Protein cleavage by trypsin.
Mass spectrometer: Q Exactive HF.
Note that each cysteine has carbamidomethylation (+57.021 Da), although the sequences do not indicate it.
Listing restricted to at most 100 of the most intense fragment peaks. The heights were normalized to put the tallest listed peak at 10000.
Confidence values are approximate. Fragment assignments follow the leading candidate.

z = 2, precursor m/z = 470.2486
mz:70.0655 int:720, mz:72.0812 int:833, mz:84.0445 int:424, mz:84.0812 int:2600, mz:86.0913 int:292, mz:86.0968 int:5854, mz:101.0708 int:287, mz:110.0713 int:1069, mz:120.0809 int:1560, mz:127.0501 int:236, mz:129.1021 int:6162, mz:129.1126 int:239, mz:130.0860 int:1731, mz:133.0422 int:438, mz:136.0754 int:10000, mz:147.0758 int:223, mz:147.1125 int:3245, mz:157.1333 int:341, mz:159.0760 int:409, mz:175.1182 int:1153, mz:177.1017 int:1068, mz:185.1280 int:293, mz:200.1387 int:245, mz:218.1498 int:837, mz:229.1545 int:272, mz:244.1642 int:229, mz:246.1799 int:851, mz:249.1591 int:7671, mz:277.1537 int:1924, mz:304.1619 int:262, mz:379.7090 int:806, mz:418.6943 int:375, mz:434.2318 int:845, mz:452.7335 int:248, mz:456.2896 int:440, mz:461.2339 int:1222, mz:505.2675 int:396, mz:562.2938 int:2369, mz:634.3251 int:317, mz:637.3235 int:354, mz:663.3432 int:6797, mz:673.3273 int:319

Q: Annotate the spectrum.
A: {"y1": 175.1182, "y4": 434.2318, "y5": 505.2675, "y6": 562.2938, "y7": 663.3432, "b2": 277.1537, "y8-H2O++": 379.7090, "a2": 249.1591, "parent-H2O++": 461.2339, "int(TG)": 159.0760, "imm L/I": 86.0968, "imm R": 129.1126, "imm Y": 136.0754}

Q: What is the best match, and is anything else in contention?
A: YLTGASTAR
Certainty: secure, 99%

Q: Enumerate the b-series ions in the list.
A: b2.

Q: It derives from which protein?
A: Thioredoxin domain-containing protein (100121961, A0A7M7G6W8), residues 187 to 195.

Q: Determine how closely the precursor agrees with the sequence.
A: The mass error is +0.5 ppm, as the calculated m/z is 470.2483.

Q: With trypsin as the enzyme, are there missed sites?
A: Zero.